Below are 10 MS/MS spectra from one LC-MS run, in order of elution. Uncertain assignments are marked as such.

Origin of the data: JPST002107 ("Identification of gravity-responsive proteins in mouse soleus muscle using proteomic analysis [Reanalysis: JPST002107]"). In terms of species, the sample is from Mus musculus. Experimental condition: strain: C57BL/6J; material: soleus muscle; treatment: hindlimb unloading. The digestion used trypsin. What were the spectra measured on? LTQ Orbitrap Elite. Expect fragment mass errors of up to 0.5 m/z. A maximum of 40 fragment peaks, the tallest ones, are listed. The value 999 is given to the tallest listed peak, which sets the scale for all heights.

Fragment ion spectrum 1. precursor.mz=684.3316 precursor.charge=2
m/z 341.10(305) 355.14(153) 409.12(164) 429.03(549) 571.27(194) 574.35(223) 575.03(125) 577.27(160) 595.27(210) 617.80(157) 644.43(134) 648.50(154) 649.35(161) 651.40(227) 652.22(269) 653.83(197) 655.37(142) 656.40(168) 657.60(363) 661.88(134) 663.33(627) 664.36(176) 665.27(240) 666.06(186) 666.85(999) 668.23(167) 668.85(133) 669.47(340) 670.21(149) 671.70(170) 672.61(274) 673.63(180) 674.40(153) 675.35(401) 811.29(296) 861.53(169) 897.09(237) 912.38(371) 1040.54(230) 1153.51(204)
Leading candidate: GR[Deamidated]LQTESGEFSR - fairly confident
Error: +0.7 ppm
Matched intensity: 25%
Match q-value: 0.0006
Species: Mus musculus
Annotation: 409.12: y3, 577.27: y5-H2O or y10(2+), 595.27: y5, 665.27: y6-NH3, 668.23: b6-H2O, 675.35: p-H2O(2+), 811.29: y7, 912.38: y8, 1040.54: y9, 1153.51: y10

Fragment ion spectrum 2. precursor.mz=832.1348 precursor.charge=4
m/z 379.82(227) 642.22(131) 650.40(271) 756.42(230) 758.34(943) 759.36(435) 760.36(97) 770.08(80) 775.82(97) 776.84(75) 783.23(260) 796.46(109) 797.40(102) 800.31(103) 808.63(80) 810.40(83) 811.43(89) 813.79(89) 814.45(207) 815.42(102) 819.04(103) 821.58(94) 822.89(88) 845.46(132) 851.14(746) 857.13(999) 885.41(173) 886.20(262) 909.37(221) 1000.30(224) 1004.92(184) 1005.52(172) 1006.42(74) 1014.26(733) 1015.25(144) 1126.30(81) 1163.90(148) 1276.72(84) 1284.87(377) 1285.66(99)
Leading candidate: GFSGLDGAKGDAGPAGPKGEP[Oxidation]GSP[Oxidation]GENGAP[Oxidation]GQMGPR - doubtful
Annotation: 379.82: y7(2+), 650.40: y13(2+), 758.34: y7, 759.36: y7 M+1, 857.13: b29(3+), 885.41: b20(2+), 886.20: y9, 1000.30: y10, 1014.26: b23(2+), 1163.90: b26(2+), 1284.87: b29(2+)

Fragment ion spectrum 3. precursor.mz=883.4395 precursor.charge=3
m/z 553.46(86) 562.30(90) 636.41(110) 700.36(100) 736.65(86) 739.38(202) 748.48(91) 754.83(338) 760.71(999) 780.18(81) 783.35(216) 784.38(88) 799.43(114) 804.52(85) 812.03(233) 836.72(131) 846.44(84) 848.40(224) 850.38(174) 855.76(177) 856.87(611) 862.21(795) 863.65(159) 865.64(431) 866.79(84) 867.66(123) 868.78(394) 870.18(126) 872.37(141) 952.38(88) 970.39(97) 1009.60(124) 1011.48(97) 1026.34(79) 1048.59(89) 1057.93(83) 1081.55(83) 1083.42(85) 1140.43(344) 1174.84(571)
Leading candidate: C[Carbamidomethyl]IIPN[Ammonia-loss]ETKSPGVMDNPLVM[Oxidation]HQLR - doubtful
Annotation: 553.46: y4, 562.30: b10(2+) or y9(2+), 700.36: y5, 783.35: a7, 799.43: y6, 855.76: y15(2+), 868.78: b16(2+), 970.39: y17(2+), 1009.60: y8, 1048.59: b19(2+), 1083.42: y19(2+)

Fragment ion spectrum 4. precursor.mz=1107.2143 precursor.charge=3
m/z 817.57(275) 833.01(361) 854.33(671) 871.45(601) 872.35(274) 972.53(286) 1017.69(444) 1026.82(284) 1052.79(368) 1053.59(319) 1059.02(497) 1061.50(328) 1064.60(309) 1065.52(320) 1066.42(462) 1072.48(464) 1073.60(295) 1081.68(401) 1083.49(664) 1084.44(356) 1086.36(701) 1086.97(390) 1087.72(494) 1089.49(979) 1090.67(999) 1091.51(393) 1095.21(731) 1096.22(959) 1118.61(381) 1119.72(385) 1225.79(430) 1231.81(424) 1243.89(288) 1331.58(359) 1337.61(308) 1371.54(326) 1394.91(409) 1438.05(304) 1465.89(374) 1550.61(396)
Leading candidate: no confident match

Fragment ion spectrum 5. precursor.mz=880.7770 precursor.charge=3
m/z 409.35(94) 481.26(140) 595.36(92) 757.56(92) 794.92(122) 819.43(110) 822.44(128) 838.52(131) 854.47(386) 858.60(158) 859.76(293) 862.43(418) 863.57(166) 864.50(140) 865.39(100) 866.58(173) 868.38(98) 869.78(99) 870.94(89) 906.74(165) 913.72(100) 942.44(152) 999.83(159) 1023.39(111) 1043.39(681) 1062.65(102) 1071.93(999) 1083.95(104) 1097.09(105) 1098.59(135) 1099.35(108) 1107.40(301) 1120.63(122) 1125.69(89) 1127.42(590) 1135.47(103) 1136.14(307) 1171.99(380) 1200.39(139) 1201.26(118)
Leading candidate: AGLEQGSDAGYLAESQK[Carbamidomethyl]FGELALTK - doubtful / AGLEQGSDAGYLAE[Carbamidomethyl]SQKFGELALTK - doubtful / AGLEQGSDAGYLAESQKFGE[Carbamidomethyl]LALTK - doubtful
Too few site-determining ions to place the modification firmly.
Annotation, assuming the first: 481.26: b5-H2O, 757.56: y21(3+), 868.38: b10-H2O, 906.74: y16(2+), 942.44: y17(2+), 999.83: y18(2+), 1043.39: y19(2+), 1062.65: y20-H2O(2+), 1071.93: y20(2+), 1135.47: y21(2+), 1200.39: y22(2+)

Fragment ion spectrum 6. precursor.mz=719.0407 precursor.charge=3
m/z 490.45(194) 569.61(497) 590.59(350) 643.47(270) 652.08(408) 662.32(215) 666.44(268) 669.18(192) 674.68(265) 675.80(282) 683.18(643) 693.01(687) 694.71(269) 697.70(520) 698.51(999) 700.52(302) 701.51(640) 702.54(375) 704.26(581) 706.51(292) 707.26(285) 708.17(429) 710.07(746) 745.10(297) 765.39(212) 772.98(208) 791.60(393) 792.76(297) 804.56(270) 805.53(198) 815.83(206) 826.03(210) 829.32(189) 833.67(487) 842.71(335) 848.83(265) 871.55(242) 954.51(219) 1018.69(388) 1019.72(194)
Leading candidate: [Carbamidomethyl]-LNKDDPIGNINLAMEIAEK - doubtful
Annotation: 569.61: b10(2+), 643.47: b5, 652.08: y12(2+), 683.18: b12(2+), 791.60: y7, 848.83: b15(2+), 1018.69: y9, 1019.72: y9 M+1

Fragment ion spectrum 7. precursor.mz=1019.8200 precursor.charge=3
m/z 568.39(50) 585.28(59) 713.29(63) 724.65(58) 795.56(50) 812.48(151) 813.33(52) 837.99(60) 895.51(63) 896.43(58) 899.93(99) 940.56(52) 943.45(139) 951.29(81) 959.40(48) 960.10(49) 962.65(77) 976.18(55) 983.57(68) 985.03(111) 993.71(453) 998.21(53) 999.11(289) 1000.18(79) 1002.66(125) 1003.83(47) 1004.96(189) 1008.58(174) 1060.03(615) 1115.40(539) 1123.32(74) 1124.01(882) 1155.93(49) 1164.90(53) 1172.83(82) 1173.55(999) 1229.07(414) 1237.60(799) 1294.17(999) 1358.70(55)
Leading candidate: NDLQLQVQAEQ[Deamidated]DNLADAEERC[Carbamidomethyl]DQLIK - tentative / NDLQLQVQAEQDN[Deamidated]LADAEERC[Carbamidomethyl]DQLIK - doubtful / NDLQLQVQ[Deamidated]AEQDNLADAEERC[Carbamidomethyl]DQLIK - doubtful / NDLQLQVQAEQDNLADAEERC[Carbamidomethyl]DQ[Deamidated]LIK - doubtful
Too few site-determining ions to place the modification firmly.
Annotation, assuming the first: 837.99: y14(2+), 895.51: y15(2+), 899.93: y23-H2O(3+), 943.45: y24(3+), 951.29: y16-H2O(2+) or y16-NH3(2+), 960.10: y16(2+), 999.11: b18(2+), 1060.03: y18(2+), 1124.01: y19(2+), 1173.55: y20(2+), 1237.60: y21(2+), 1294.17: y22(2+)

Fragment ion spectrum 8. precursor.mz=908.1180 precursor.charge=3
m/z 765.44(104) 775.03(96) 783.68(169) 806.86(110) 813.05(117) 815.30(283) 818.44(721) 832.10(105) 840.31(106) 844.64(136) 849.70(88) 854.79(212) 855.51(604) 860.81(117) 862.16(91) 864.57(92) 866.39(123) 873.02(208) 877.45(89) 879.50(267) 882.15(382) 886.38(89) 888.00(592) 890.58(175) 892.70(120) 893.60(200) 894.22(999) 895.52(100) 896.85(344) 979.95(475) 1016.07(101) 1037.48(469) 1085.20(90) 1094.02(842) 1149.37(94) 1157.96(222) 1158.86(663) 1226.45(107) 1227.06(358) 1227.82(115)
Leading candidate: [Carbamyl]-VQHELDEAEERADIAESQVNKLR - doubtful
Annotation: 765.44: b6, 783.68: b13(2+), 815.30: y14(2+), 818.44: y21(3+), 844.64: y7, 866.39: b15-H2O(2+) or a7, 877.45: b7-NH3, 879.50: y15(2+), 894.22: b7, 979.95: y17(2+), 1037.48: y18(2+), 1094.02: y19(2+), 1157.96: y20(2+), 1227.06: y21(2+)

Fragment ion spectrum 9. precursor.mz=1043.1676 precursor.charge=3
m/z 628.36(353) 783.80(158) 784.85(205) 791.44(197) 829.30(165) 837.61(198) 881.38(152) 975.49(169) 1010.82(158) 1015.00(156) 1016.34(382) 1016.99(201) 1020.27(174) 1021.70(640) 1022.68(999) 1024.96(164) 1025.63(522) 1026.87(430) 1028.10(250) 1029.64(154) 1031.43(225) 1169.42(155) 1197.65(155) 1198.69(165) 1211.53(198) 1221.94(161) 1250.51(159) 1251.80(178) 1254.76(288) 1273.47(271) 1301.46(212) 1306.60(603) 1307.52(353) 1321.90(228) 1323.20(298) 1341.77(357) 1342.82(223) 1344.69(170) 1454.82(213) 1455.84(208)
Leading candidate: C[Carbamidomethyl]DIDIRKDLYANN[Ammonia-loss]VLSGGTTM[Oxidation]YPGIADR - doubtful / C[Carbamidomethyl]DIDIRKDLYAN[Ammonia-loss]NVLSGGTTM[Oxidation]YPGIADR - doubtful
Too few site-determining ions to place the modification firmly.
Annotation, assuming the first: 628.36: y6, 791.44: y7, 837.61: b14(2+), 1016.34: b8, 1169.42: b21(2+) or y22-H2O(2+), 1197.65: y11, 1250.51: b22(2+), 1254.76: y12, 1341.77: y13, 1342.82: y13 M+1, 1454.82: y14, 1455.84: y14 M+1

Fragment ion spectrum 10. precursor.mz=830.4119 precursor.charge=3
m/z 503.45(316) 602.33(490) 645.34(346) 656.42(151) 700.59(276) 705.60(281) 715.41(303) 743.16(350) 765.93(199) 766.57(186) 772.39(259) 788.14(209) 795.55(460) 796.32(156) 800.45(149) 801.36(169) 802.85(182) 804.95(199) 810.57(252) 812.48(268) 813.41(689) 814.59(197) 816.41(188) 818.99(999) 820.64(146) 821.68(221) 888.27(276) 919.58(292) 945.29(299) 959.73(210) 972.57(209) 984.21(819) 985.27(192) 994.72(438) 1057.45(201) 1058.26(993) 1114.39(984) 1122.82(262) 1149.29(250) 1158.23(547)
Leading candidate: [Carbamidomethyl]-KLETDISQIQGEMEDIVQEAR - doubtful / K[Carbamidomethyl]LETDISQIQGEMEDIVQEAR - doubtful
Too few site-determining ions to place the modification firmly.
Annotation, assuming the first: 503.45: y4, 602.33: y5, 700.59: b12(2+), 715.41: y6, 765.93: b13(2+), 812.48: y7-H2O, 821.68: b14-H2O(2+), 888.27: b15(2+), 959.73: y8, 972.57: b8, 1058.26: b18(2+), 1122.82: b19(2+), 1149.29: b20-H2O(2+), 1158.23: b20(2+)